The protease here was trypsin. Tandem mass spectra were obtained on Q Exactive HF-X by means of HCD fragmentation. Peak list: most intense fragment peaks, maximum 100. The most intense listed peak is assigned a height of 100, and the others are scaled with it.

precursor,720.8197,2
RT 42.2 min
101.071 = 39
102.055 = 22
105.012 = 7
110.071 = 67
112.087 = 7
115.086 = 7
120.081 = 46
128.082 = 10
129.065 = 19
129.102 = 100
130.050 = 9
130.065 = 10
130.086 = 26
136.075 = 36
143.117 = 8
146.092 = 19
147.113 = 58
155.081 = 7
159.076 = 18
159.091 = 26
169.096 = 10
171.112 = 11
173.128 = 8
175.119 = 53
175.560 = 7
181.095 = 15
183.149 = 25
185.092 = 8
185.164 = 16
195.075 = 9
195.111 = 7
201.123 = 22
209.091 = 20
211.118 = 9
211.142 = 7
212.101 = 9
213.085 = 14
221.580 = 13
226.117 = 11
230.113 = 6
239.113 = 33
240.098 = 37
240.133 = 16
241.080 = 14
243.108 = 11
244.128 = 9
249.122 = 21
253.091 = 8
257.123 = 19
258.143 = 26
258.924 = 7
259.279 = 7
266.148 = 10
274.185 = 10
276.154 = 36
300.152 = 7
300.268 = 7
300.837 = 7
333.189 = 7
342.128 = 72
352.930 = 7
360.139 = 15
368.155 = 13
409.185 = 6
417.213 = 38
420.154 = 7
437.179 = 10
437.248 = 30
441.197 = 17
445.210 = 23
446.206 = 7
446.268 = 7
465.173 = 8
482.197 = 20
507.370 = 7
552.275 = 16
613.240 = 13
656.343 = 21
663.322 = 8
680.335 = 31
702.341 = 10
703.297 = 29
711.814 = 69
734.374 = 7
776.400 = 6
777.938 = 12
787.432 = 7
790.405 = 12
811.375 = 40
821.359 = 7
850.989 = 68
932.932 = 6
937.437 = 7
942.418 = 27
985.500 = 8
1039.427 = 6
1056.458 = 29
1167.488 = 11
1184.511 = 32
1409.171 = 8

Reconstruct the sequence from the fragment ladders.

Precursor m/z = 720.8197, charge = 2+, neutral mass = 1439.625 Da.

With water plus a proton (19.018) as the starting point, the y ladder from the C-terminus reads:
y1 175.119: +156.101 = R
y2 274.185: +99.066 = V
y3 437.248: +163.063 = Y
y4 552.275: +115.027 = D
y5 680.335: +128.060 = Q
y6 811.375: +131.040 = M
y7 942.418: +131.043 = M
y8 1056.458: +114.040 = N
y9 1184.511: +128.053 = Q
Remainder from the last y ion to MH+: 256.12 = a gap consistent with Q + Q

That gives (256.12 Da)QNMMQDYVR; these steps do not settle the rest.

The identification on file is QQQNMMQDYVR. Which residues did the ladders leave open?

- QQ: calculated 256.117, observed 256.12
Total: 1439.629 Da calculated, 1439.625 Da from the precursor.

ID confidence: 99%
Explained peaks: 175.12 y1, 274.19 y2, 437.25 y3, 552.28 y4, 680.34 y5, 811.38 y6, 942.42 y7, 1056.46 y8, 1184.51 y9, 257.12 b2, 1039.43 y8-NH3, 1167.49 y9-NH3, 239.11 b2-H2O, 240.10 b2-NH3, 368.16 b3-NH3, 482.20 b4-NH3, 613.24 b5-NH3, 101.07 a1, 711.81 precursor-H2O^2, 112.09 imm(R-NH3), 136.08 imm(Y)